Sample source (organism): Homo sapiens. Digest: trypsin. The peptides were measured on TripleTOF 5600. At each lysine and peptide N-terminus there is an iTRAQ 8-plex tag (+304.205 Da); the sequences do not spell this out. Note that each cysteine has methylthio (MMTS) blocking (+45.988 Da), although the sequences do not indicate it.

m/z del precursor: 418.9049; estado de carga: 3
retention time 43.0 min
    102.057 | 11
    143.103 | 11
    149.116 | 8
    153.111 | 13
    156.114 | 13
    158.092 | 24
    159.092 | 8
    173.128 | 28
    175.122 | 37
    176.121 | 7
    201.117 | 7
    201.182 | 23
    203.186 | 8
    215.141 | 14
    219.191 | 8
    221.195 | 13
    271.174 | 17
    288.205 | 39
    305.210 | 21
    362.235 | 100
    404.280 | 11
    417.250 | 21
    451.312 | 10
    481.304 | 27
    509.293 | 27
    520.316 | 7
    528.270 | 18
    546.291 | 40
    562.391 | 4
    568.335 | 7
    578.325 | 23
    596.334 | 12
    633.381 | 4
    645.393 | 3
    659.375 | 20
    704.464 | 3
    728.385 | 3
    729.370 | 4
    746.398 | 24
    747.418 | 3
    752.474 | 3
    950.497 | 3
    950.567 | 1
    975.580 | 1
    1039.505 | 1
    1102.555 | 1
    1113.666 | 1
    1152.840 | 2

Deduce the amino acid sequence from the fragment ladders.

The neutral mass is 1253.693 Da for the 3+ precursor at m/z 418.9049.

Beginning at water plus a proton (19.018), read the y ions from the C-terminus:
y1 175.122: +156.104 = R
y2 288.205: +113.083 = L/I
y3 417.250: +129.045 = E
y4 546.291: +129.041 = E
y5 659.375: +113.084 = L/I
y6 746.398: +87.023 = S
MH+ minus the last y ion: 508.30 = a gap consistent with F + G, after taking off the terminal +304.21

b ladder from the N-terminus, baseline proton = 1.007:
b1 362.235: +361.228 = G with the terminal +304.21
b2 509.293: +147.058 = F
b3 596.334: +87.041 = S

The matched peptide reads GFSLEELR and has a calculated mass of 1253.692 Da. The masses do not tell L from I, so that choice is not read from the ladders.

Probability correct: 99%
Marked peaks: b1 (362.235), y4 (546.291), y2 (288.205), y1 (175.122), b2 (509.293), a2 (481.304), y6 (746.398), y1-17 (158.092), b3-18 (578.325), y3 (417.250), y5 (659.375), y4-18 (528.270), y2-17 (271.174), b3 (596.334), a3 (568.335), y6-17 (729.370), y6-18 (728.385)